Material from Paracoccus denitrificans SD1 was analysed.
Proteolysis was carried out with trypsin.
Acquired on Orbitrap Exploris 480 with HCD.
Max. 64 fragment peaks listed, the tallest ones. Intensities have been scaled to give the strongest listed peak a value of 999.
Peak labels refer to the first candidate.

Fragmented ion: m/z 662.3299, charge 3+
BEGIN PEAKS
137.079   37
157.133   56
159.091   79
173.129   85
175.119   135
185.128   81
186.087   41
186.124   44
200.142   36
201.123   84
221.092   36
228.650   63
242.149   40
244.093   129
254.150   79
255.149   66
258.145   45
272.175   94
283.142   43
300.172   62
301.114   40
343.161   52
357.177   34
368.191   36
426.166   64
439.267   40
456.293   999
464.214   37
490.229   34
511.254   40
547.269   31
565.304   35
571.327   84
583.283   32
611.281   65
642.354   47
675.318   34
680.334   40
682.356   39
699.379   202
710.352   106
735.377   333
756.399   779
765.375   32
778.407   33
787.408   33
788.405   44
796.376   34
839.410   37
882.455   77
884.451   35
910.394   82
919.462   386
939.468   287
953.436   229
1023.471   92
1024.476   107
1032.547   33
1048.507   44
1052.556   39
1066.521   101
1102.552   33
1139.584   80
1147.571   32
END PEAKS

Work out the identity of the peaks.
y1 +R (175.119); y4 +PAL (456.293); y4 2+ (228.650); y6 +AD (642.354); y7 +G (699.379); y8 +G (756.399); y9 +Y (919.462); y10 +L (1032.547); y11 +D (1147.571); b2 +GK (186.124); b4 +DY (464.214); b5 +F (611.281); b6 +V (710.352); b8 +QD (953.436); b9 +L (1066.521); y4-NH3 (439.267); y7-NH3 (682.356); b3-H2O (283.142); b9-H2O (1048.507); int. AL-CO (157.133); int. AL (185.128); int. GGA (186.087); int. YG (221.092); int. QD (244.093); int. GGAD (301.114); int. VQD (343.161); int. QDL (357.177); int. DYF (426.166); int. FVQD (490.229)

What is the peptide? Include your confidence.
GKDYFVQDLYGGADPALR
Match confidence: 99%

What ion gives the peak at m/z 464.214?
mz=464.214; ion=b4; description=the first 4 residues (GKDY), charge 1+

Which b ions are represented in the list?
b2, b4, b5, b6, b8 and b9.

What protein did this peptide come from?
Phosphoenolpyruvate carboxykinase (ATP) (pckA, A1B5Z2), residues 103 to 120.